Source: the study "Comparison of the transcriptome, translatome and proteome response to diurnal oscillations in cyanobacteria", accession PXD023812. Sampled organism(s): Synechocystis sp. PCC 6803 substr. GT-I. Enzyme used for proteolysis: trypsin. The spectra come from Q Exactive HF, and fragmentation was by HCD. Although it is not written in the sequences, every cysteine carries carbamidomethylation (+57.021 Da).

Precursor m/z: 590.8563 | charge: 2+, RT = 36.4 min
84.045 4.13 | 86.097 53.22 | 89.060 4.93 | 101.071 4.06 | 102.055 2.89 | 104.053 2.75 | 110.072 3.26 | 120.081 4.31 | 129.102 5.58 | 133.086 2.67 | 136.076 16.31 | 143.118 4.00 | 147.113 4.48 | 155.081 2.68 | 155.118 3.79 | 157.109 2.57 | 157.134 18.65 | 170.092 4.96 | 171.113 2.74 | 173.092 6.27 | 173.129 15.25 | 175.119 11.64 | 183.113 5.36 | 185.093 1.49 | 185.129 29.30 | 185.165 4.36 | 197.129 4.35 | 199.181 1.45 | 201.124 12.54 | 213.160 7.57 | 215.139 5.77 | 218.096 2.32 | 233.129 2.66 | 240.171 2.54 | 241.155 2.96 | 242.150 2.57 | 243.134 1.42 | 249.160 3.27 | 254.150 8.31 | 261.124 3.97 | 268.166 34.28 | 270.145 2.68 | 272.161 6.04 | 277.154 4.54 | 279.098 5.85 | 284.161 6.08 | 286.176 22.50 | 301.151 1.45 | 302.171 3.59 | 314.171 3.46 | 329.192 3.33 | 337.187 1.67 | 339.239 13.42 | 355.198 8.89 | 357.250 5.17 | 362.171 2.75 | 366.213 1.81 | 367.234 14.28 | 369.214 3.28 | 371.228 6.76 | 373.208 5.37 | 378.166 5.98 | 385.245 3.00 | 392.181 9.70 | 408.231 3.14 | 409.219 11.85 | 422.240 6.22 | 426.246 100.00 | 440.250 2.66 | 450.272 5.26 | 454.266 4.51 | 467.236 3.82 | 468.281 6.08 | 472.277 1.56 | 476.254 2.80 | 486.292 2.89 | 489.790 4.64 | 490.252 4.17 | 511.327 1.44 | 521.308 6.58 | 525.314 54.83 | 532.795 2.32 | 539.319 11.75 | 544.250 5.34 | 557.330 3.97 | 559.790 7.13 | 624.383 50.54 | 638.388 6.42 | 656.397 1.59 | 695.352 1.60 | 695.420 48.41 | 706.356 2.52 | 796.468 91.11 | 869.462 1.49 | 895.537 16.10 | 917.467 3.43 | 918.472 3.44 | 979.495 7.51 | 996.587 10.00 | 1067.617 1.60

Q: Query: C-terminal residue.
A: That is arginine (R).

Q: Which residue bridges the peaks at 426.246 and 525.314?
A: It works out to 99.068, which fits valine (V) (residue mass 99.068).

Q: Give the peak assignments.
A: 175.119 y(1) +R; 329.192 y(3) +PG; 426.246 y(4) +P; 525.314 y(5) +V; 624.383 y(6) +V; 695.420 y(7) +A; 796.468 y(8) +T; 895.537 y(9) +V; 996.587 y(10) +T; 1067.617 y(11) +A; 185.129 b(2) +LA; 286.176 b(3) +T; 385.245 b(4) +V; 486.292 b(5) +T; 557.330 b(6) +A; 656.397 b(7) +V; 157.109 y(1)-H2O; 409.219 y(4)-NH3; 489.790 y(10)-H2O++; 268.166 b(3)-H2O; 367.234 b(4)-H2O; 468.281 b(5)-H2O; 539.319 b(6)-H2O; 638.388 b(7)-H2O; 157.134 a(2); 357.250 a(4); 143.118 int. AV-CO; 155.081 int. PG; 171.113 int. AV; 173.092 int. AT; 173.129 int. TV-CO; 183.113 int. TV-H2O; 197.129 int. VP; 201.124 int. TV; 254.150 int. ATV-H2O; 272.161 int. ATV; 284.161 int. TVT-H2O; 302.171 int. TVT; 371.228 int. VTAV; 373.208 int. ATVT; 86.097 immonium L/I

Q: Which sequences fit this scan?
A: LATVTAVVPPGR
Assignment confidence: 0.99
Other possibilities: none close

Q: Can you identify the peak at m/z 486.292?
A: At m/z 486.292 the ion is b(5), which denotes the first 5 residues (LATVT), charge 1+.

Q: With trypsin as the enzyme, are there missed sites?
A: None.